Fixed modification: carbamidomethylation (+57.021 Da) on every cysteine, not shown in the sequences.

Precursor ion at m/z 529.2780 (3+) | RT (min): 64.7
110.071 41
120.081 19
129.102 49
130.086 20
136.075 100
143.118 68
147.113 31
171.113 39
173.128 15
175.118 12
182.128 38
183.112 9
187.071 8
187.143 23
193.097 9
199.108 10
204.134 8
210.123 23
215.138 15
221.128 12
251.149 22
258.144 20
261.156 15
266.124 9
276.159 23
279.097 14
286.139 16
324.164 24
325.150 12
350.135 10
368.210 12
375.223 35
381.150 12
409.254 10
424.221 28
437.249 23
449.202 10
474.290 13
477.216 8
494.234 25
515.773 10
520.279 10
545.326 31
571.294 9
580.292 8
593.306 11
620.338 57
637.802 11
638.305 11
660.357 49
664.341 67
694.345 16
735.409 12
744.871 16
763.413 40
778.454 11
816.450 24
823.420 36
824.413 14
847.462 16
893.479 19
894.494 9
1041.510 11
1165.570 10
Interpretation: AVIHQDVYDAVVEK (secure)
Modified residues: none; Theoretical neutral mass: 1584.8148 Da; Error: -1.6 ppm; Share of listed intensity explained: 60%; Cleavages seen: 10 of 13; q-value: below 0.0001; Protein match: 1-pyrroline-5-carboxylate dehydrogenase (rocA, A0ABM5LUC8); Residues: 326-339; Taxon: Bacillus atrophaeus; Neutral mass: 1584.812 Da; Residues the ladder does not order: A1-V2, I3-H4, Q5-D6
Peak assignments: 110.071 -> imm(H); 129.102 -> y1-H2O; 130.086 -> y1-NH3; 136.075 -> imm(Y); 143.118 -> a2; 147.113 -> y1; 171.113 -> b2; 187.071 -> internal DA; 251.149 -> internal IH; 258.144 -> y2-H2O; 266.124 -> internal HQ; 276.159 -> y2; 279.097 -> internal YD; 286.139 -> internal DAV; 324.164 -> b6-NH3^2; 350.135 -> internal YDA; 375.223 -> y3; 381.150 -> internal HQD; 449.202 -> internal VYDA; 474.290 -> y4; 494.234 -> internal IHQD; 545.326 -> y5; 660.357 -> y6; 664.341 -> b6; 763.413 -> b7; 823.420 -> y7; 1041.510 -> b9; 1165.570 -> y10

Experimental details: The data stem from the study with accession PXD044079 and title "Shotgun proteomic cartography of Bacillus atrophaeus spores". The sample is from Bacillus atrophaeus ATCC 9372. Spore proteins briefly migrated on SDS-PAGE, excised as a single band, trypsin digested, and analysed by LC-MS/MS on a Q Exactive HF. Experimental condition: strain: ATCC 9372; material: spores; extract: SDS-PAGE single band, trypsin digest. Enzyme: trypsin. Instrument: Q Exactive HF.